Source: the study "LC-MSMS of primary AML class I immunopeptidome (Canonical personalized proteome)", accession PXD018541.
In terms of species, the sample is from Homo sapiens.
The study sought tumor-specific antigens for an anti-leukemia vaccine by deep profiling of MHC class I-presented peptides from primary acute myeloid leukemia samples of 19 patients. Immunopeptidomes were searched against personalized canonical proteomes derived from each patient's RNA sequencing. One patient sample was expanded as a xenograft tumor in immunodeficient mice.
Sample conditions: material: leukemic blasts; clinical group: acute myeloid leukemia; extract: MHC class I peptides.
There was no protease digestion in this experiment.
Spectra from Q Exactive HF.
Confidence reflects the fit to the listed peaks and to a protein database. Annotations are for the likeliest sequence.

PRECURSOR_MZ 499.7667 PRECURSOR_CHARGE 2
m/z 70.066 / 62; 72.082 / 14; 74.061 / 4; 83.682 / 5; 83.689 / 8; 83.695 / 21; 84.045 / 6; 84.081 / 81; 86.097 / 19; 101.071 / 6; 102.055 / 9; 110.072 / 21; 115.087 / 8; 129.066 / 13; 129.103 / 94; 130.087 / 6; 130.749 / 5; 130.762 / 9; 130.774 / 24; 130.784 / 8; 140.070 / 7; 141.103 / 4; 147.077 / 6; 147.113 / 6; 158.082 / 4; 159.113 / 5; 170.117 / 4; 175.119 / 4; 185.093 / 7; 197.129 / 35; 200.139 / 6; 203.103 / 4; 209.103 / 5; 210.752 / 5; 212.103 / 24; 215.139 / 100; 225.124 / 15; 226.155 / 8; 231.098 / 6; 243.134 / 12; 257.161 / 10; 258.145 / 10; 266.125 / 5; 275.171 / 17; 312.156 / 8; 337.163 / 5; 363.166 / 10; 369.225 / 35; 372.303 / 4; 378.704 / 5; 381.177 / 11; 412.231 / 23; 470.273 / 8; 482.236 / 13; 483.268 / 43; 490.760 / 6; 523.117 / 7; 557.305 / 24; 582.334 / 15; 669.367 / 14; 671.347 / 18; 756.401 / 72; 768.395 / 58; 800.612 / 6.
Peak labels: 215.139 (a2) | 129.103 (y1-H2O) | 84.081 (imm K-NH3) | 756.401 (y7) | 483.268 (y4) | 412.231 (y3) | 110.072 (imm H) | 86.097 (imm L/I) | 275.171 (y2) | 582.334 (y5) | 225.124 (b2-H2O) | 72.082 (imm V) | 669.367 (y6) | 243.134 (b2) | 258.145 (y2-NH3) | 257.161 (y2-H2O) | 102.055 (a1) | 312.156 (b3-H2O) | 101.071 (imm Q) | 84.045 (imm E-H2O) | 130.087 (y1-NH3) | 147.113 (y1) | 490.760 (precursor-H2O++) | 337.163 (int AHQ) | 378.704 (y7++)
Sequences that fit: {"EISSVAHQK": 0.99}
Calculated monoisotopic mass: 997.5193 Da
Error: -0.4 ppm
Explained intensity: 55%
Bond coverage: 7 of 8
Neutral mass: 997.519 Da
Stretches of unproven order: E1-I2